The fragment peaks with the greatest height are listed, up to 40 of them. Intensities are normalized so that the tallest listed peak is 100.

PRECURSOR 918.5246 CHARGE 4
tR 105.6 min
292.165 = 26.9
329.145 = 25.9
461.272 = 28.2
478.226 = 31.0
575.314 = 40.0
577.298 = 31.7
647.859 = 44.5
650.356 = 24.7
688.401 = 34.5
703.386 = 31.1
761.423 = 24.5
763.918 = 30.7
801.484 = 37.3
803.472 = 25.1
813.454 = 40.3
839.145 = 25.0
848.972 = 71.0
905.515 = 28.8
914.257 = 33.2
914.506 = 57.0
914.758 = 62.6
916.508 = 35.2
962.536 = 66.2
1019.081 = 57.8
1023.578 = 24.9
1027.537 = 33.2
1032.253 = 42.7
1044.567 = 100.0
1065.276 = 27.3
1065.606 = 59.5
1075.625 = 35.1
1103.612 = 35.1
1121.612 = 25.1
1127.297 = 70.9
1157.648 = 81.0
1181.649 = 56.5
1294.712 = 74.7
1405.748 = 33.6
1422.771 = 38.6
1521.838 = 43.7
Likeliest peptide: KYADVIIPRGADNLVAINLIVQHIQDILNGGLSK
Estimated confidence: almost certain, 99%
Formula: C165H276N46O48; Mass error: +3.3 ppm; Matched intensity: 92%; Taxon: Mus musculus; Neutral mass: 3670.069 Da; Order not fixed by the main ion series: A3-D4, P8-D12, N13-L14, G30-K34
Interpreted peaks: 1044.567 [y10], 1157.648 [y11], 1294.712 [y12], 848.972 [b16 2+], 1127.297 [y32 3+], 962.536 [b18 2+], 914.758 [precursor-NH3 4+ 2nd isotope], 1065.606 [y30 3+ isotope], 1019.081 [b19 2+], 914.506 [precursor-NH3 4+ isotope], 1181.649 [y33 3+], 647.859 [y12 2+], 1521.838 [y14], 1032.253 [y29 3+], 813.454 [b15 2+], 575.314 [y6], 1422.771 [y13], 801.484 [y8], 916.508 [y9], 1075.625 [b20 2+], 688.401 [y7], 1405.748 [y13-NH3], 914.257 [precursor-NH3 4+], 1027.537 [y10-NH3], 577.298 [b5], 478.226 [b4], 763.918 [b14 2+], 905.515 [b17 2+], 461.272 [y5], 1065.276 [y30 3+], 292.165 [b2], 803.472 [b7], 1023.578 [y19 2+], 650.356 [b12 2+], 761.423 [y14 2+]

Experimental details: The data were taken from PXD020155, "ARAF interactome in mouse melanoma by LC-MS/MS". Taxonomy: Mus musculus. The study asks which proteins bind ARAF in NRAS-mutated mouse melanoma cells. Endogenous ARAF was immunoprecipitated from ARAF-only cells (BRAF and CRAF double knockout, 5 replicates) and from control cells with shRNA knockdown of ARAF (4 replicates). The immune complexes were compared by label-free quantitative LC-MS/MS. Sample details: strain: NRAS-mutated mouse melanoma cells; material: cultured melanoma cells; medium: HAM F-12 with 10% fetal bovine serum; extract: anti-ARAF immunoprecipitation, on-bead tryptic digest. The protease here was trypsin. Which instrument and fragmentation? Q Exactive HF-X and HCD.